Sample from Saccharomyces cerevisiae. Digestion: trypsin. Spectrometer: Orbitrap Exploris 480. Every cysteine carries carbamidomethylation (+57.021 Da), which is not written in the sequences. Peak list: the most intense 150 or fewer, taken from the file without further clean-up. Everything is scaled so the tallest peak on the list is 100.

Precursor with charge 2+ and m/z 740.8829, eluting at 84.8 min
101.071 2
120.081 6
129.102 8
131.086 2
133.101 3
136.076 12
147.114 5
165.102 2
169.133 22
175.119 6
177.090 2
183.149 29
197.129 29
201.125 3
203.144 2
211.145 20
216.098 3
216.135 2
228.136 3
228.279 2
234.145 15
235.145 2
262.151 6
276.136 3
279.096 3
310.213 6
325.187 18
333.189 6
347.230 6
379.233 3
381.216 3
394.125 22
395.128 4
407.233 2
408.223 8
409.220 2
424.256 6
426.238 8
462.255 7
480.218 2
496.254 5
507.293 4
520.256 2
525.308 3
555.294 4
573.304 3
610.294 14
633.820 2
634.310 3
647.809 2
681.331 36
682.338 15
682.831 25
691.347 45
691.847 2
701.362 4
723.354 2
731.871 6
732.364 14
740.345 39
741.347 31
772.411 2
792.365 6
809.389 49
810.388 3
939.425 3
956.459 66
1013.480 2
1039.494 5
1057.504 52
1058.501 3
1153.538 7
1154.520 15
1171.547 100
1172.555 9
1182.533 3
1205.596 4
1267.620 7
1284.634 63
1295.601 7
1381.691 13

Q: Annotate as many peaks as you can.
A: y1 +R at 175.119, y2 +S at 262.151, y3 +A at 333.189, y4 +Y at 496.254, y5 +N at 610.294, y6 +A at 681.331, y7 +Q at 809.389, y8 +F at 956.459, y9 +T at 1057.504, y10 +N at 1171.547, y11 +L at 1284.634, y12 +P at 1381.691, y12++ at 691.347, b2 +VP at 197.129, b3 +L at 310.213, b4 +N at 424.256, b5 +T at 525.308, y7-NH3 at 792.365, y8-NH3 at 939.425, y9-H2O at 1039.494, y9-H2O++ at 520.256, y10-H2O at 1153.538, y10-NH3 at 1154.520, y11-NH3 at 1267.620, y11-H2O++ at 633.820, y11-NH3++ at 634.310, y12-NH3++ at 682.831, b4-NH3 at 407.233, b5-H2O at 507.293, a2 at 169.133, p-H2O++ at 731.871, p-NH3++ at 732.364, int(PL-CO) at 183.149, int(PL) at 211.145, int(NT) at 216.098, int(LN) at 228.136, int(FQ) at 276.136, int(PLN) at 325.187, int(PLNT) at 426.238, int(PLNTF) at 573.304, int(PLNTFQ) at 701.362, imm Q at 101.071, imm F at 120.081, imm Y at 136.076, y6 isotope at 682.338, y12++ isotope at 691.847, y7 isotope at 810.388, y9 isotope at 1058.501, y10 isotope at 1172.555

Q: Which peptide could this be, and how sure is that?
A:
#1 VPLNTFQANYASR, near certain, 99%

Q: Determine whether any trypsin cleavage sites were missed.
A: None present.